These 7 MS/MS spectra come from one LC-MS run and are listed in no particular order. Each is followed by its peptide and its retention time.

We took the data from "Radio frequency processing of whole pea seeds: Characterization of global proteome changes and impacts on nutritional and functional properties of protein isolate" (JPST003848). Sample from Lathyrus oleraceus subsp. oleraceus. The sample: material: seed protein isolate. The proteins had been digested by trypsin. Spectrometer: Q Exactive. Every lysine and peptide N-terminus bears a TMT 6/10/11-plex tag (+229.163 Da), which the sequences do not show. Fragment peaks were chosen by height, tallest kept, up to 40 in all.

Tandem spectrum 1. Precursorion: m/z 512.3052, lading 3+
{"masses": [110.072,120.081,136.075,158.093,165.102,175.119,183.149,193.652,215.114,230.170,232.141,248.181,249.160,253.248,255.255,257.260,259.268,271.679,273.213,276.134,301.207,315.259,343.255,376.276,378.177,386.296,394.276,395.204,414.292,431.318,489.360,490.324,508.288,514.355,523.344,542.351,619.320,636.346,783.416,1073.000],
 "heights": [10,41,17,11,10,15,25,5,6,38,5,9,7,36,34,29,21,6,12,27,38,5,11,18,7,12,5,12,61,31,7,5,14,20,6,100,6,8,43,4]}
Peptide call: ALQPIFQIYGR - 0.99
Peak annotations: 120.08 F immonium, 136.08 Y immonium, 158.09 y1-NH3, 175.12 y1, 215.11 y2-NH3, 230.17 tag ion, 232.14 y2, 273.21 a1, 276.13 int FQ, 301.21 b1, 378.18 y3-NH3, 386.30 a2, 395.20 y3, 414.29 b2, 508.29 y4, 514.36 a3, 542.35 b3, 619.32 y5-NH3, 636.35 y5, 783.42 y6
Recorded at 68.2 min

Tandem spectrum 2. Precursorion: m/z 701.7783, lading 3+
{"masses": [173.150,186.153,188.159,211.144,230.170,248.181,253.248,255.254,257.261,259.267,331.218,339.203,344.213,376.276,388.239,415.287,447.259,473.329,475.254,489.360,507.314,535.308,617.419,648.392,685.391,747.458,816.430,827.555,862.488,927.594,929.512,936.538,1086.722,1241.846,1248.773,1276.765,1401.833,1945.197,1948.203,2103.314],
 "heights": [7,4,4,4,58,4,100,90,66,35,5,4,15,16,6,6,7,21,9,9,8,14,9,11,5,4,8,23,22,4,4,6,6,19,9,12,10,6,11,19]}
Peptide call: TGFLVDGKPIQLK - 0.99
Peak annotations: 230.17 tag ion, 331.22 b1, 339.20 int PIQ, 376.28 y1, 388.24 b2, 489.36 y2, 507.31 a3, 535.31 b3, 617.42 y3, 648.39 b4, 747.46 b5, 827.56 y5, 862.49 b6, 1241.85 y7, 1248.77 a8, 1276.77 b8, 2103.31 precursor
Probably co-isolated: NMPLMLPK (2+), giving 473.33 y2, 475.25 b2, 685.39 b4, 816.43 b5, 927.59 y6, 929.51 b6
Recorded at 61.9 min

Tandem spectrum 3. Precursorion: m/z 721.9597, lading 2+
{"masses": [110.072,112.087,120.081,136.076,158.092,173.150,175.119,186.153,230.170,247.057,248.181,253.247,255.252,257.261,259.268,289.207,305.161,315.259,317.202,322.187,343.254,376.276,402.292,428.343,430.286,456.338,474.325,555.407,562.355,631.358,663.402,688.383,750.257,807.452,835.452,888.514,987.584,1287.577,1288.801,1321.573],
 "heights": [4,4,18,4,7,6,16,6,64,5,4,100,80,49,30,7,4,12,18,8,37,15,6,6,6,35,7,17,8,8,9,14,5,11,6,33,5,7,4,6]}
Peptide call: LIVPQTWK - 0.99
Peak annotations: 230.17 tag ion, 315.26 a1, 343.25 b1, 376.28 y1, 428.34 a2, 456.34 b2, 555.41 b3, 562.36 y2, 663.40 y3, 888.51 y5, 987.58 y6
Recorded at 63.6 min

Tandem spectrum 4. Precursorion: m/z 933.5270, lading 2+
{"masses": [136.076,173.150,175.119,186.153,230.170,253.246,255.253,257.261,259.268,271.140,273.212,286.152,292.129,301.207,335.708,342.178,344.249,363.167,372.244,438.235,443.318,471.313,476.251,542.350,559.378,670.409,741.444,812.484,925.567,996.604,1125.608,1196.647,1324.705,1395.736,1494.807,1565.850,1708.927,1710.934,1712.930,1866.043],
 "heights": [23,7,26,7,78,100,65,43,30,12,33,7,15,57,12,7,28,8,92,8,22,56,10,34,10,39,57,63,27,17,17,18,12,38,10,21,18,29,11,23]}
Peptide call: AAVAQAALAYQLYQR - 0.99
Peak annotations: 136.08 Y immonium, 175.12 y1, 230.17 tag ion, 271.14 int AQA, 273.21 a1, 286.15 y2-NH3, 292.13 int YQ, 301.21 b1, 342.18 int AQAA, 344.25 a2, 363.17 int AYQ, 372.24 b2, 443.32 a3, 471.31 b3, 476.25 int LAYQ, 542.35 b4, 670.41 b5, 741.44 b6, 812.48 b7, 925.57 b8, 996.60 b9, 1125.61 y9, 1196.65 y10, 1324.71 y11, 1395.74 y12, 1494.81 y13, 1565.85 y14, 1866.04 precursor
Recorded at 61.8 min

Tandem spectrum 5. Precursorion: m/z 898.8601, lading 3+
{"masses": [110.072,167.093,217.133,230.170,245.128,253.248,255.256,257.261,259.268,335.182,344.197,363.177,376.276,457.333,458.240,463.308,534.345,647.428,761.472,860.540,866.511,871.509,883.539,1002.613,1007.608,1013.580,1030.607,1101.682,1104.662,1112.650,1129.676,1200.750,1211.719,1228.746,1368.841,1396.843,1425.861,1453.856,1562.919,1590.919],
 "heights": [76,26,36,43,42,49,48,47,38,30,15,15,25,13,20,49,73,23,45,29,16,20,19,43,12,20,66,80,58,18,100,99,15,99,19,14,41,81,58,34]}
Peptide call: LRPGVMFVVPAGHPFVNIASK - 0.99
Peak annotations: 110.07 H immonium, 217.13 int PF-CO, 230.17 tag ion, 245.13 int PF, 344.20 int PFV, 363.18 int PAGH, 376.28 y1, 458.24 int PFVN, 463.31 y2, 534.35 y3, 647.43 y4, 761.47 y5, 860.54 y6, 866.51 b6-NH3, 883.54 b6, 1002.61 a7, 1007.61 y7, 1013.58 b7-NH3, 1030.61 b7, 1101.68 a8, 1104.66 y8, 1112.65 b8-NH3, 1129.68 b8, 1200.75 a9, 1211.72 b9-NH3, 1228.75 b9, 1368.84 a11, 1396.84 b11, 1425.86 a12, 1453.86 b12, 1562.92 a13, 1590.92 b13
Recorded at 67.0 min

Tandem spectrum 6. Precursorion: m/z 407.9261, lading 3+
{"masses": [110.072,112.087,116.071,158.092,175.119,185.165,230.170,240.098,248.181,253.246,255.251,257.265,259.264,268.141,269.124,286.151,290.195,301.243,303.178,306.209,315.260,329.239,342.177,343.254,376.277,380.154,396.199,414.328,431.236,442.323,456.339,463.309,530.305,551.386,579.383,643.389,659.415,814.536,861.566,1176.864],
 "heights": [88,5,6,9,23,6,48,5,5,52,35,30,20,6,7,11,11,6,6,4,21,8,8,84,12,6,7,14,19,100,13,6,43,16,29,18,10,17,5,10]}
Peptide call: LVHLVQQR - 0.99
Peak annotations: 110.07 H immonium, 112.09 R-NH3 immonium, 158.09 y1-NH3, 175.12 y1, 230.17 tag ion, 286.15 y2-NH3, 290.20 b3++, 303.18 y2, 315.26 a1, 343.25 b1, 414.33 a2, 431.24 y3, 442.32 b2, 530.31 y4, 551.39 a3, 579.38 b3, 643.39 y5
Recorded at 35.2 min

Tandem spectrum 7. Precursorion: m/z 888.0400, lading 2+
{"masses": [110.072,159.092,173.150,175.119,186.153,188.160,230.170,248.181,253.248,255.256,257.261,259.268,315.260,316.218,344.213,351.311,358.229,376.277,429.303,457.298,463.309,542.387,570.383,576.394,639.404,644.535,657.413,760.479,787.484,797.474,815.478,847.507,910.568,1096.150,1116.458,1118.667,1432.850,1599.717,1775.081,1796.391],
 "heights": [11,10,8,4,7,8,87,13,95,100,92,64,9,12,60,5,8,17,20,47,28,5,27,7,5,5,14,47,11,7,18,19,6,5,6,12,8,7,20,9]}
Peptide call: NLLSGTISPSLSK - 0.99
Peak annotations: 230.17 tag ion, 316.22 a1, 344.21 b1, 376.28 y1, 429.30 a2, 457.30 b2, 463.31 y2, 542.39 a3, 570.38 b3, 576.39 y3, 639.40 b4-H2O, 657.41 b4, 760.48 y5, 787.48 a6, 797.47 b6-H2O, 815.48 b6, 847.51 y6, 910.57 b7-H2O, 1118.67 y9, 1775.08 precursor
Recorded at 62.8 min